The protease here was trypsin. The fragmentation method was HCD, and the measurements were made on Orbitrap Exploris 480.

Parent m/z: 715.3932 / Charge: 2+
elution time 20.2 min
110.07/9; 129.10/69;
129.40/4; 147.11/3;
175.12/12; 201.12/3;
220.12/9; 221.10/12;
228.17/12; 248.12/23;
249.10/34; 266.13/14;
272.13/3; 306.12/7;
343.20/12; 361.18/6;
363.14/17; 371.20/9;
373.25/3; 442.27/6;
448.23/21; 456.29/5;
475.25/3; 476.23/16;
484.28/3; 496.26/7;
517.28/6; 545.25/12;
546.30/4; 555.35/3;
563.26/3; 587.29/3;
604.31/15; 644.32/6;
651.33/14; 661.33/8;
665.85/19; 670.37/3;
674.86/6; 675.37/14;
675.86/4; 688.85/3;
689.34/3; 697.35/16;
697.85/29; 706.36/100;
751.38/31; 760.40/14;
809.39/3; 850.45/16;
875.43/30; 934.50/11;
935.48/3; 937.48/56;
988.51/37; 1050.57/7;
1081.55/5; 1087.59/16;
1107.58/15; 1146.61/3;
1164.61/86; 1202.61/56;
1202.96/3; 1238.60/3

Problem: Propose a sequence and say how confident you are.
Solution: VKDVLDVDRISGGG
Match confidence: firm, 99%

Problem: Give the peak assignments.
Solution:
* 1202.61 = y12
* 988.51 = y10
* 875.43 = y9
* 665.85 = y13^2
* 1087.59 = y11
* 760.40 = y8
* 228.17 = b2
* 343.20 = b3
* 661.33 = y7
* 442.27 = b4
* 456.29 = internal KDVL
* 546.30 = y6
* 555.35 = b5
* 670.37 = b6

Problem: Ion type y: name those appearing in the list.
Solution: y6, y7, y8, y9, y10, y11, y12 and y13.

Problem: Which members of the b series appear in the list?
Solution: b2, b3, b4, b5 and b6.

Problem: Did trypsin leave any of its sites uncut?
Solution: 2 in total, after K2 and R9.

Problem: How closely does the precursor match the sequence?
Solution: Since the calculated m/z is 715.3859, the error works out to +10.2 ppm.